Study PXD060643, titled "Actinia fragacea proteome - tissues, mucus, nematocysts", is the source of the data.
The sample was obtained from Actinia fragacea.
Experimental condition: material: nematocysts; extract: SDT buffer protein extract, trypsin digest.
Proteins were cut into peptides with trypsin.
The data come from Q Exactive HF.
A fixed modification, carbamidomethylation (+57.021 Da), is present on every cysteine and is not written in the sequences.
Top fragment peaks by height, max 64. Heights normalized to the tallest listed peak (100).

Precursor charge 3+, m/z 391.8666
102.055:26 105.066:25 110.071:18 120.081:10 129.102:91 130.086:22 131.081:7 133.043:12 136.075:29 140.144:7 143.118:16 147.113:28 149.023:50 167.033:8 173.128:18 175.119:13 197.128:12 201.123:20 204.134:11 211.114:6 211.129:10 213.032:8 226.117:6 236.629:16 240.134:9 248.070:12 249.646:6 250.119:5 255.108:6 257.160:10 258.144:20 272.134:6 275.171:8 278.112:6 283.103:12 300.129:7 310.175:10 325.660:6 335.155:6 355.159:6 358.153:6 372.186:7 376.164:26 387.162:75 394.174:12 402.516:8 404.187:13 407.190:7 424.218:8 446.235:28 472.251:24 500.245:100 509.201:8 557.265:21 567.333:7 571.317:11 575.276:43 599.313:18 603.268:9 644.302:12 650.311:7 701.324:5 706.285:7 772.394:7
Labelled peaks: imm. E 102.055 | y1-H2O 129.102 | y1-NH3 130.086 | y1 147.113 | b2-NH3 255.108 | y2-H2O 257.160 | y2-NH3 258.144 | b2 272.134 | y2 275.171 | internal GNQ 300.129 | y3-NH3 372.186 | b3 387.162 | y4 446.235 | a4 472.251 | b4 500.245 | y5-H2O 557.265 | a5 571.317 | y5 575.276 | b5 599.313
Rank 1: DRDIVEGNQK
Match confidence: secure
Mods: none
Elemental formula: C47H80N16O19
Monoisotopic mass: 1172.5786 Da
Precursor mass error: -0.5 ppm
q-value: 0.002
From protein: Fimbrin (LOC116306387, A0A6P8J2J9)